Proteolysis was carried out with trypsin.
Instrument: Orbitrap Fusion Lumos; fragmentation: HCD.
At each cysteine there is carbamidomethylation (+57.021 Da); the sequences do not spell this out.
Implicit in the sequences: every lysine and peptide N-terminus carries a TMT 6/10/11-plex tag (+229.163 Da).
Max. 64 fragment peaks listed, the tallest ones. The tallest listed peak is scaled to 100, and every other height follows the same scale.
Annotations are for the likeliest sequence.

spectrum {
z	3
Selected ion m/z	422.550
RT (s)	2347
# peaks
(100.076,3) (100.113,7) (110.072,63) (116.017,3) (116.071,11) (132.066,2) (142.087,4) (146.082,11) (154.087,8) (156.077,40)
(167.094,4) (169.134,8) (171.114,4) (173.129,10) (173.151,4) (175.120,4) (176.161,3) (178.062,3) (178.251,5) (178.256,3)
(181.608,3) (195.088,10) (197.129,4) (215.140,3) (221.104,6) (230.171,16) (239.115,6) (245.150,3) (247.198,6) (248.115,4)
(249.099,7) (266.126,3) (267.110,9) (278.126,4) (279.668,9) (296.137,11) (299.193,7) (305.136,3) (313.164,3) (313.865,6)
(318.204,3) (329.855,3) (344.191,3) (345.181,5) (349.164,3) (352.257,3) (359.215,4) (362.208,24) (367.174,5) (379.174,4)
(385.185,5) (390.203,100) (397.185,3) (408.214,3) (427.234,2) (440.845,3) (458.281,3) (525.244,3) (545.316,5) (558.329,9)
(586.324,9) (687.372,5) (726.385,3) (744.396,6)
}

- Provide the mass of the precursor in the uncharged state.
  From (m/z − 1.00728) × 3 we get 1264.628 Da.

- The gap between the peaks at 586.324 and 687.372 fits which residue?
  The spacing comes out at 101.048. That corresponds to threonine (T), residue mass 101.048.

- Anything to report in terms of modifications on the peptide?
  Modifications to report: none.

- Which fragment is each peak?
  110.07 -> immonium H; 156.08 -> y1; 167.09 -> int. GH-CO; 169.13 -> int. PV-CO; 195.09 -> int. GH; 197.13 -> int. PV; 221.10 -> int. HT-H2O; 230.17 -> tag ion; 239.12 -> int. HT; 266.13 -> y2-H2O; 267.11 -> y2-NH3; 278.13 -> int. TGH-H2O; 296.14 -> int. TGH; 362.21 -> a1; 367.17 -> y3-H2O; 385.19 -> y3; 390.20 -> b1; 397.19 -> int. TGHT; 558.33 -> a3; 586.32 -> b3; 687.37 -> b4; 726.39 -> b5-H2O; 744.40 -> b5

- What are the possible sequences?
  CPVTGHTQH [99%]

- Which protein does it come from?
  Catalase-peroxidase (katG, Q24YU1), residues 6 to 14.